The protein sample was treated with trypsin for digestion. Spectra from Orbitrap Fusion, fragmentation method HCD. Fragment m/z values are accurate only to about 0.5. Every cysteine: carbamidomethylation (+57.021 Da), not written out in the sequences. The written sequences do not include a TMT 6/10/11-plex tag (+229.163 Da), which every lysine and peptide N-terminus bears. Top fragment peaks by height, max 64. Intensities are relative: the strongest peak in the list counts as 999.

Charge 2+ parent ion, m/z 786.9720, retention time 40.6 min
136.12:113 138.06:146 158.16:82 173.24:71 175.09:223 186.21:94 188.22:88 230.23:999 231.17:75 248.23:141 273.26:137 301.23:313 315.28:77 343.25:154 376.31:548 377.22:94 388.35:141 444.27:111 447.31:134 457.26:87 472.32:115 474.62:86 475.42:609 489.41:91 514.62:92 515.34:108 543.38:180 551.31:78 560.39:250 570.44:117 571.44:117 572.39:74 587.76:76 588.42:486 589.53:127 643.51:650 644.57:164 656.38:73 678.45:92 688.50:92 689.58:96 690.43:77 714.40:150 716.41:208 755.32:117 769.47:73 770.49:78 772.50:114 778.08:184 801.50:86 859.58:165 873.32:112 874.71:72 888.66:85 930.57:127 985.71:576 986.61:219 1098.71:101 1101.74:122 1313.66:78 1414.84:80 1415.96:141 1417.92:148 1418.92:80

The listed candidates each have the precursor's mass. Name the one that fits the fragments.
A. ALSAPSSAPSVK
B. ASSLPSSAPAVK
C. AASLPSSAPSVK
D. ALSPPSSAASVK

ASSLPSSAPAVK, choice B. b and y ions that find a matching peak: 5 for A, 14 for B, 5 for C and 4 for D.

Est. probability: 0.95
Assignments: 643.51 y4 | 475.42 y2 | 985.71 y8 | 376.31 y1 | 588.42 b4 | 301.23 b1 | 560.39 a4 | 986.61 y8 isotope | 778.08 parent-H2O++ | 859.58 b7 | 644.57 y4 isotope | 714.40 y5 | 388.35 b2 | 273.26 a1 | 447.31 a3 | 589.53 b4 isotope | 930.57 b8 | 571.44 b4-NH3 | 570.44 b4-H2O | 772.50 b6 | 1098.71 y9 or b10 | 377.22 y1 isotope | 457.26 b3-H2O | 801.50 y6 | 888.66 y7